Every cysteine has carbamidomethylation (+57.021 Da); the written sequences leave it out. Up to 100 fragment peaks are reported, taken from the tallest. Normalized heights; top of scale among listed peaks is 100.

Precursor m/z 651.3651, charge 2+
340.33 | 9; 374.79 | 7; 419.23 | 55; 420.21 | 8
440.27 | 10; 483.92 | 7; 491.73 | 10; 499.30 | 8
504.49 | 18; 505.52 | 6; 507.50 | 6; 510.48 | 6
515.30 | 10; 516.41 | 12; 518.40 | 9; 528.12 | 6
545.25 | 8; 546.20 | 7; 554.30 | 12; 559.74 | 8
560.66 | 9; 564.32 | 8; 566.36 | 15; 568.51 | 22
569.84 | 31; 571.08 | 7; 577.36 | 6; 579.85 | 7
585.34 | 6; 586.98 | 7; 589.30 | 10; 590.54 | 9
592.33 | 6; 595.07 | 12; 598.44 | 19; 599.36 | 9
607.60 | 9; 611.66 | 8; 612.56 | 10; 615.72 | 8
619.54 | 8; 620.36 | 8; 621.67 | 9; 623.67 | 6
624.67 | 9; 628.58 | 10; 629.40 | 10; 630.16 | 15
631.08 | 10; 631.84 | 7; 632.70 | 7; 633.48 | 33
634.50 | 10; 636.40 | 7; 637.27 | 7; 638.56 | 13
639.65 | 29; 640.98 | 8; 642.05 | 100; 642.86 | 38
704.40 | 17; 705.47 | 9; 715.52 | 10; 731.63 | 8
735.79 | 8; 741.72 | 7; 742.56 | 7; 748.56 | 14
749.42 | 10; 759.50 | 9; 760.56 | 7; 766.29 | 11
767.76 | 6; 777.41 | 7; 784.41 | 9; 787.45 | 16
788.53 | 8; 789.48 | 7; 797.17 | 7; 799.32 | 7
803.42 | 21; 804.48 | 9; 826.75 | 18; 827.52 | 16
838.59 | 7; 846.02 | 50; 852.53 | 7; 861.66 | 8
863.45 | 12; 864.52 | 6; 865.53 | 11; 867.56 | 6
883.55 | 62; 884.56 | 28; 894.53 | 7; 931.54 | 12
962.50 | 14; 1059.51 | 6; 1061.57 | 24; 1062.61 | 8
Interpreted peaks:
419.23 y3
420.21 y3 M+1
499.30 b5
518.40 y4
589.30 y5
598.44 b6
599.36 b6 M+1
642.05 precursor-H2O++
704.40 y6
705.47 y6 M+1
784.41 b8
803.42 y7
804.48 y7 M+1
865.53 b9-H2O
883.55 b9
884.56 b9 M+1
931.54 y8
962.50 b10-H2O
Likeliest peptide: SAIVQVDAVPFR (confidence 0.99)
PTMs: none; Formula: C59H96N16O17; Precursor error: +1.3 ppm; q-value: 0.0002; Protein match: 40S ribosomal protein S8 (KP509_12G096700, A0A8T2TLE0); Order not shown by the fragments: S1-V4, P10-R12

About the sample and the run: The sample was prepared from Ceratopteris richardii. The sample: run type: fraction series; material: frond extract; extract: native extract, size exclusion chromatography. The peptides result from digestion with trypsin. Source instrument: Orbitrap Fusion. Expect fragment mass errors of up to 0.5 m/z.